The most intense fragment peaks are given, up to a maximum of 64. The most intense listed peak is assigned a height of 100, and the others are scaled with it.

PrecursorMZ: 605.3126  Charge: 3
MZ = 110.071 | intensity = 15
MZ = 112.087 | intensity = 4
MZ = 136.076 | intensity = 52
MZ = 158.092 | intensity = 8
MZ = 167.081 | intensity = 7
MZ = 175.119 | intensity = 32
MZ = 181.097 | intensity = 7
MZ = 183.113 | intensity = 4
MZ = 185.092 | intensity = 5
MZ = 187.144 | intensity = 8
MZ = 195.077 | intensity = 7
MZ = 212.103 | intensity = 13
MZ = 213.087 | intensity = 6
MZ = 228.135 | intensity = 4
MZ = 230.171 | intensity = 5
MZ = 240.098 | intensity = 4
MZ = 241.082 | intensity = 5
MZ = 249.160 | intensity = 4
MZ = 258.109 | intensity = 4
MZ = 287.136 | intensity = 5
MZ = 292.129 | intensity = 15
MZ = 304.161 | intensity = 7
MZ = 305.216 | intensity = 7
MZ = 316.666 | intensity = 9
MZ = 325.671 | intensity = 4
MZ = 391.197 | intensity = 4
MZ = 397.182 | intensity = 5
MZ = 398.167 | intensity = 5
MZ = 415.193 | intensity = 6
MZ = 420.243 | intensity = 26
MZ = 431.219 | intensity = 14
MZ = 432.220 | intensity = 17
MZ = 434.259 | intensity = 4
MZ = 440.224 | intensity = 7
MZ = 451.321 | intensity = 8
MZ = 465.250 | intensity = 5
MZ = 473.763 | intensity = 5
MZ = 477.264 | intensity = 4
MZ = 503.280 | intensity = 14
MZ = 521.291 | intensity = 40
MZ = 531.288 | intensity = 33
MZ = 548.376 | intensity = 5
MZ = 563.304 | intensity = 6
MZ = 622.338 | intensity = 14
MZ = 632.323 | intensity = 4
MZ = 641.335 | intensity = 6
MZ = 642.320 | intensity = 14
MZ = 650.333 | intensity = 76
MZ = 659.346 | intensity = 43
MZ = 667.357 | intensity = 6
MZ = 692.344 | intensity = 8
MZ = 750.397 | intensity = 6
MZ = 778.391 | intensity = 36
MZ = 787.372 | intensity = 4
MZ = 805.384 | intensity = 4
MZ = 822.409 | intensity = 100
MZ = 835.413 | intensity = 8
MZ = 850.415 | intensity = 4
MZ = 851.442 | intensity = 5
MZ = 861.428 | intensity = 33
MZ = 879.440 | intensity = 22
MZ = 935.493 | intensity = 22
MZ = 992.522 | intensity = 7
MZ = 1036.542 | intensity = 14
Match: [TMTpro]-DTEQTLYQVQER, probability 0.99
Molecular formula: C71[13C]7H125N19[15N]2O28; Theoretical neutral mass: 1812.9178 Da; Error: -1.0 ppm; Matched intensity: 78%; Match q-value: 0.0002; Source protein: Laminin subunit beta-2 (LAMB2, P55268); Observed mass: 1812.916 Da; Order not fixed by the main ion series: none
Identified fragments:
  112.087 immonium R-NH3
  136.076 immonium Y
  158.092 y1-NH3
  175.119 y1
  228.135 internal QV
  240.098 internal EQ-H2O
  258.109 internal EQ
  287.136 y2-NH3
  292.129 internal YQ
  304.161 y2
  305.216 intact tag
  391.197 internal YQV
  415.193 y3-NH3
  420.243 b1
  432.220 y3
  503.280 b2-H2O
  521.291 b2
  531.288 y4
  622.338 a3
  632.323 b3-H2O
  641.335 y5-H2O
  642.320 y5-NH3
  650.333 b3
  659.346 y5
  750.397 a4
  778.391 b4
  805.384 y6-NH3
  822.409 y6
  851.442 a5
  861.428 b5-H2O
  879.440 b5
  935.493 y7
  992.522 b6
  1036.542 y8

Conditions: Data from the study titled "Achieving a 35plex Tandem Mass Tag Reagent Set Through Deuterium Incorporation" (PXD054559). The origin of the sample is Homo sapiens. Sample details: material: cells. The enzyme used for digestion was trypsin. Spectra were acquired by HCD fragmentation.